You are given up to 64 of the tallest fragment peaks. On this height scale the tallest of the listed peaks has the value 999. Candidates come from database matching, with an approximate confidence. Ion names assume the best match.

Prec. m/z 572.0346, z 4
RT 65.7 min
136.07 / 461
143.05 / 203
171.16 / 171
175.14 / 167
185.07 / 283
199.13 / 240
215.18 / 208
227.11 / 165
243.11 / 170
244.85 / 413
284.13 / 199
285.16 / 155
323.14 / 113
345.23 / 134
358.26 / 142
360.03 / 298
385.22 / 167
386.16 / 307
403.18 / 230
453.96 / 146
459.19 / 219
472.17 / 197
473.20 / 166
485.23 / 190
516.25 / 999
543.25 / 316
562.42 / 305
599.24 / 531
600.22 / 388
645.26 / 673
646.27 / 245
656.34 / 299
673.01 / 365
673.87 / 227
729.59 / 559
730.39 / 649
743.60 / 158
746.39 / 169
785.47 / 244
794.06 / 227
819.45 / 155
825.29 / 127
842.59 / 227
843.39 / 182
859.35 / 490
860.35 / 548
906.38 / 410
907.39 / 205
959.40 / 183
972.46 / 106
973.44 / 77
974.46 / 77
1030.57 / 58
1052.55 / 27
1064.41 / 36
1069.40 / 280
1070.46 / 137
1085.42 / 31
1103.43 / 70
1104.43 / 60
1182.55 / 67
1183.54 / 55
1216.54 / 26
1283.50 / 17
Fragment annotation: [(136.07, "imm. Y"), (284.13, "b2-H2O"), (323.14, "b5^2"), (385.22, "y3"), (386.16, "b3-NH3"), (403.18, "b3"), (453.96, "y8^2"), (472.17, "y4"), (516.25, "b4"), (543.25, "y5"), (645.26, "b5"), (646.27, "b5 13C"), (656.34, "y6"), (819.45, "y7"), (859.35, "b7"), (906.38, "y8"), (1052.55, "y9-NH3"), (1069.40, "y9"), (1070.46, "y9 13C"), (1085.42, "b9-H2O"), (1103.43, "b9"), (1104.43, "b9 13C"), (1182.55, "y10"), (1183.54, "y10 13C"), (1216.54, "b10")]
Plausible peptides:
#1 (+42.01)-MKTIEVDDELYSYIASHTK: fairly high
Formula: C101H157N23O35S
Monoisotopic mass: 2284.0933 Da
Precursor error: +7.0 ppm

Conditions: The protein sample was treated with trypsin for digestion. Fragmentation by HCD; spectra measured on Orbitrap Fusion. Fragment tolerance: 0.5 m/z.